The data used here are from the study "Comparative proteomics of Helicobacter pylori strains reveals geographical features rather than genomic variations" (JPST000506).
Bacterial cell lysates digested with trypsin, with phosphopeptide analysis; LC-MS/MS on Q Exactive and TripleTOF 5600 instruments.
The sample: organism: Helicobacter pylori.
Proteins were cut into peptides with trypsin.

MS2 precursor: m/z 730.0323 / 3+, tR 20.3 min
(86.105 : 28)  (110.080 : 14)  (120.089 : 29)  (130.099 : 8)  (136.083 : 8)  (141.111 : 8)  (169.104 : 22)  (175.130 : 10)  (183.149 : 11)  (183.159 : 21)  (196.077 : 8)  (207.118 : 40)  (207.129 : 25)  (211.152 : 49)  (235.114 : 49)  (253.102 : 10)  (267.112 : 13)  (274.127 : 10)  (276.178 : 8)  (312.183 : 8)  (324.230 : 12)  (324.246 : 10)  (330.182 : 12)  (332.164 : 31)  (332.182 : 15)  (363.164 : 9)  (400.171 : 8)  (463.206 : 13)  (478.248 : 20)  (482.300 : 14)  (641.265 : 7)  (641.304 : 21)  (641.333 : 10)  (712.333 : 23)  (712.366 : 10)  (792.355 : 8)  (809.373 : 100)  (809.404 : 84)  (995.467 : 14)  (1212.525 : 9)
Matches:
#1 SFIPLITGFGC(cam)SVPAYMATR (confidence 90%)
Formula: C100H154N24O27S2 | Mass error: -4.8 ppm | Matched intensity: 44% | Protein: Fe(2+) transporter FeoB (feoB, O25396) | Protein's organism: Helicobacter pylori | Precursor neutral mass: 2187.075 Da | Residues whose order the peaks leave open: S1-F2, I3-F9, G10-C11, S12-V13, M17-R20
Assignments: 207.118 a2, 235.114 b2, 324.230 IPL internal, 330.182 b3-H2O, 332.164 PAY internal, 363.164 TGFG internal, 463.206 PAYM internal, 478.248 y4, 482.300 PLITG internal, 641.304 y5, 712.333 y6, 792.355 y7-NH3, 809.404 y7, 995.467 y9, 1212.525 y11